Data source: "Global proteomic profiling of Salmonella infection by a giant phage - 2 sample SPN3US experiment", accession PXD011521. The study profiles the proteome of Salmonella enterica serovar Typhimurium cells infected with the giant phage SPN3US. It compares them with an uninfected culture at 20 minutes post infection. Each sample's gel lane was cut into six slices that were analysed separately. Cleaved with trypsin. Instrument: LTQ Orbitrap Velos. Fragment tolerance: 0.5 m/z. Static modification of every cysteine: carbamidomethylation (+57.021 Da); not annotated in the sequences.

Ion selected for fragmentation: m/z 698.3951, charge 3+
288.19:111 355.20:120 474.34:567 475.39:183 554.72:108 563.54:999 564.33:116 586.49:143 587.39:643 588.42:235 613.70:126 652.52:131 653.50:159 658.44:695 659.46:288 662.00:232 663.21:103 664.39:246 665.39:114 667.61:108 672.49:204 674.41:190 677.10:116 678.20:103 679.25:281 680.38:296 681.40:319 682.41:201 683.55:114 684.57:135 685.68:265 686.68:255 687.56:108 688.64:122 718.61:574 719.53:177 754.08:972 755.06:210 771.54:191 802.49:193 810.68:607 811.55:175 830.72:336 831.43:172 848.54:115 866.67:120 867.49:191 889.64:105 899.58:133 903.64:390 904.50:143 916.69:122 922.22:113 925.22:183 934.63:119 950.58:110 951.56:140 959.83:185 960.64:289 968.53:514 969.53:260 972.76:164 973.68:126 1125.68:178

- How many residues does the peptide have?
  The peptide is 19 residues long.

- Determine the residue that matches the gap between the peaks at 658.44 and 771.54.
  The gap equals 113.10 and corresponds to leucine or isoleucine (L/I), which has a residue mass of 113.08.

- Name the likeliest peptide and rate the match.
  ILALGNVDATPEQIAIWLR - 0.99

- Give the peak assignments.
  288.19,y2
474.34,y3
587.39,y4
658.44,y5
771.54,y6
899.58,y7
1125.68,y9
563.54,y9^2+
681.40,b7
867.49,b9
968.53,b10
662.00,b13^2+
718.61,b14^2+
754.08,b15^2+
810.68,b16^2+
903.64,b17^2+
664.39,b7-NH3
950.58,b10-H2O
475.39,y3 isotope
588.42,y4 isotope
659.46,y5 isotope
665.39,b7-NH3 isotope
969.53,b10 isotope

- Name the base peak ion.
  m/z: 563.54 | Ion: y9^2+ | Description: the last 9 residues (PEQIAIWLR), charge 2+

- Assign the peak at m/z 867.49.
  The signal at m/z 867.49 corresponds to b9, namely the first 9 residues (ILALGNVDA), charge 1+.